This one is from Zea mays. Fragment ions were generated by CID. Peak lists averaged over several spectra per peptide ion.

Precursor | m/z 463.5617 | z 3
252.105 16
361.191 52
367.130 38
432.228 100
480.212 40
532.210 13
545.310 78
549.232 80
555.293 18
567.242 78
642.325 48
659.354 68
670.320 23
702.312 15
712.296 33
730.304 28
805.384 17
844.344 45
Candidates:
  NHDLSYNLAWR - very strong, 99%
Monoisotopic mass: 1387.6633 Da
Explained intensity: 93%
Assigned peaks: 432.228 -> y3, 549.232 -> b5-H2O, 567.242 -> b5, 545.310 -> y4, 659.354 -> y5, 361.191 -> y2, 642.325 -> y5-NH3, 844.344 -> b7, 480.212 -> b4, 367.130 -> b3, 712.296 -> b6-H2O, 730.304 -> b6, 805.384 -> y6-NH3, 252.105 -> b2, 702.312 -> a6